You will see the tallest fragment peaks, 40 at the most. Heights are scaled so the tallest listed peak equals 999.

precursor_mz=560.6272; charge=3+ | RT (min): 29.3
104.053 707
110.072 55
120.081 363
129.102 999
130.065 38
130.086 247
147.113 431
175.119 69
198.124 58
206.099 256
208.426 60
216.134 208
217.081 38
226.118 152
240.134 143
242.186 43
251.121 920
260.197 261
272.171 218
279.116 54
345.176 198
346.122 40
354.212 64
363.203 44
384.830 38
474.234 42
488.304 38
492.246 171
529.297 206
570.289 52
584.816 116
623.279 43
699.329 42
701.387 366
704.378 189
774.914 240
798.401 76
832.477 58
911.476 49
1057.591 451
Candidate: MFSKEPQKSEEVLK
Est. probability: 0.99
Next best: none found
Mods: none
Theoretical neutral mass: 1678.8600 Da
Share of listed intensity explained: 87%
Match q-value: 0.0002
Organism: Homo sapiens
Precursor neutral mass: 1678.860 Da
Annotation: 104.053 -> imm(M) | 120.081 -> imm(F) | 129.102 -> y1-H2O | 130.086 -> y1-NH3 | 147.113 -> y1 | 198.124 -> internal-PQ-CO | 216.134 -> internal-SK | 217.081 -> internal-SE | 226.118 -> internal-PQ | 242.186 -> y2-H2O | 251.121 -> a2 | 260.197 -> y2 | 279.116 -> b2 | 345.176 -> internal-SKE | 346.122 -> internal-SEE | 354.212 -> internal-PQK | 363.203 -> internal-FSK | 488.304 -> y4 | 492.246 -> internal-FSKE | 529.297 -> y9²⁺ | 570.289 -> internal-PQKSE | 584.816 -> y10-H2O²⁺ | 623.279 -> b5 | 699.329 -> internal-PQKSEE | 701.387 -> y12²⁺ | 704.378 -> y6 | 774.914 -> y13²⁺ | 832.477 -> y7 | 1057.591 -> y9

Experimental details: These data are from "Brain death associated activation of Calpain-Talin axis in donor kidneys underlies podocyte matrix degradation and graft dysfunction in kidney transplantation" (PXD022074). The sample material stems from Homo sapiens. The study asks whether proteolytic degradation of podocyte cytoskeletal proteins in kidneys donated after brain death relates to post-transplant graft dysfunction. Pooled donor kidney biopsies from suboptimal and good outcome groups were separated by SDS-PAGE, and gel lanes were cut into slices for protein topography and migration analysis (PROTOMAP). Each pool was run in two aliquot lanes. Experimental condition: run type: fraction series; material: kidney cortex biopsy, pooled; fraction: gel slice 17. Digestion: trypsin. These spectra were measured on Q Exactive HF.